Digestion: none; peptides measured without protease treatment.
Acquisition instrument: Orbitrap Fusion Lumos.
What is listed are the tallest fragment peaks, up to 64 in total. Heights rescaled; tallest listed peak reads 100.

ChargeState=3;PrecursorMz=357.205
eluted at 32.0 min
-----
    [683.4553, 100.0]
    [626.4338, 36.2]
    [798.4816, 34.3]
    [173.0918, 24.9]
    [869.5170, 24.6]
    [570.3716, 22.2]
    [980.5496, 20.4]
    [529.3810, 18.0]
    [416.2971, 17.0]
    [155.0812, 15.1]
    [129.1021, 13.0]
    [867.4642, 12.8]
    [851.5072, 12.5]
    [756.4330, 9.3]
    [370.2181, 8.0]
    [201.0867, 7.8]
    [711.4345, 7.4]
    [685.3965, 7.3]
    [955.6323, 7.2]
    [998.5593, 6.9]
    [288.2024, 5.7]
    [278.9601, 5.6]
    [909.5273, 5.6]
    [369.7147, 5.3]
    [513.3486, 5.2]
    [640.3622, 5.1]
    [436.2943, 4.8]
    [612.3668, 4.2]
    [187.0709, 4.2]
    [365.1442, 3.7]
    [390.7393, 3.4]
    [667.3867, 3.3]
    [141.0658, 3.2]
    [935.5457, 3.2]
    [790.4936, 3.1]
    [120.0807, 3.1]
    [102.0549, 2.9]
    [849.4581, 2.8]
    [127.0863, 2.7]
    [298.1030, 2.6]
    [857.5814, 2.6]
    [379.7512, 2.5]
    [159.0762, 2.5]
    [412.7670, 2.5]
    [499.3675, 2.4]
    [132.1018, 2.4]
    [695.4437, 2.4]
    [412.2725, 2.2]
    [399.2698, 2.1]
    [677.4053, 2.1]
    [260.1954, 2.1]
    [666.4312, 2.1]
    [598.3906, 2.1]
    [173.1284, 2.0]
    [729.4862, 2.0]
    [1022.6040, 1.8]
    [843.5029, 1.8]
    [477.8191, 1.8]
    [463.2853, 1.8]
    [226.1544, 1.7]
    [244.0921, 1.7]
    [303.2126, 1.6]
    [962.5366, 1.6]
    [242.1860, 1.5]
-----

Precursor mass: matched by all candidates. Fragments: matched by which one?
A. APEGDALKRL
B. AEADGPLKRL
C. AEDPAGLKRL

The answer is B. b and y ions with a match: 5 for A, 10 for B and 7 for C.

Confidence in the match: 99%
Assigned peaks: y(1) (132.1018), y(2) (288.2024), y(3) (416.2971), y(4) (529.3810), y(5) (626.4338), y(6) (683.4553), y(7) (798.4816), y(8) (869.5170), y(9) (998.5593), b(2) (201.0867), y(3)-NH3 (399.2698), y(6)-NH3 (666.4312), y(7)-H2O++ (390.7393), y(8)-H2O (851.5072), y(9)-H2O (980.5496), a(2) (173.0918), internal-GP-CO (127.0863), internal-GP (155.0812), internal-AD-CO (159.0762), internal-AD (187.0709), internal-LK (242.1860), internal-ADG (244.0921), imm. E (102.0549)